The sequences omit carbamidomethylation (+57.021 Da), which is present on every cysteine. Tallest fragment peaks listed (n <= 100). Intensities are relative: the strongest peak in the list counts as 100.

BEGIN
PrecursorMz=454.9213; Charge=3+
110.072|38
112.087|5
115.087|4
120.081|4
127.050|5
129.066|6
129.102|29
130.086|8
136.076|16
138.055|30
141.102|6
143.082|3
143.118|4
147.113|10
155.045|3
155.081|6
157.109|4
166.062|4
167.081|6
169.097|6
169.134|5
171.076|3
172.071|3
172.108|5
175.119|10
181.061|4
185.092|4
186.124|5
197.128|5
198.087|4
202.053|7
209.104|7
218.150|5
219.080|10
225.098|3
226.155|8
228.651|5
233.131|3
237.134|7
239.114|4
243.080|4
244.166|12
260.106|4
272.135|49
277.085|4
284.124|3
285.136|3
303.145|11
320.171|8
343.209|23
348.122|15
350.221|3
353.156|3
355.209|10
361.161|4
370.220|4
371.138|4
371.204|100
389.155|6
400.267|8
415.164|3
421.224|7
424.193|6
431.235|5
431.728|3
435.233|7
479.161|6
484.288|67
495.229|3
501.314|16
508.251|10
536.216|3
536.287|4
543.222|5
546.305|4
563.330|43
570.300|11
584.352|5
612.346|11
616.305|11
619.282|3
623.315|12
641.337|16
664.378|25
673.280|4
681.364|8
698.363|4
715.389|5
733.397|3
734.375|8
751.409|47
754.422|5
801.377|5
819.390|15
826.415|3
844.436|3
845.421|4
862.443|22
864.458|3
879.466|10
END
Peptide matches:
1. RDVIQSTYRPK 99%
Mods: none | Chemical formula: C59H99N19O18 | Monoisotopic mass: 1361.7415 Da | Mass error: +0.4 ppm | Intensity explained: 52% | Bonds covered: 9 of 10 | Neutral mass: 1361.742 Da | Residues the ladder does not order: R1-D2
Peak assignments: 371.204: b3, 484.288: b4, 272.135: b2, 751.409: y6, 563.330: y4, 129.102: y1-18, 664.378: y5, 343.209: a3, 862.443: y7-17, 136.076: immonium Y, 244.166: y2, 612.346: b5, 147.113: y1, 879.466: y7, 508.251: int. STYR, 130.086: y1-17, 226.155: y2-18, 320.171: int. YR, 400.267: y3, 681.364: b6-18, 584.352: a5, 112.087: immonium R-17, 431.235: y7-18(2+), 431.728: y7-17(2+), 733.397: y6-18

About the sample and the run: The study's record names Spodoptera frugiperda and Trichoplusia ni. Recorded for this sample: strain: Sf21; material: cells; extract: tryptic peptides, high pH reversed-phase prefractionated; method: MaxQuant Andromeda peak list, HCD FTMS. The peptides come from proteins digested with trypsin. Fragment peaks have been charge-reduced to 1+ wherever their charge could be determined.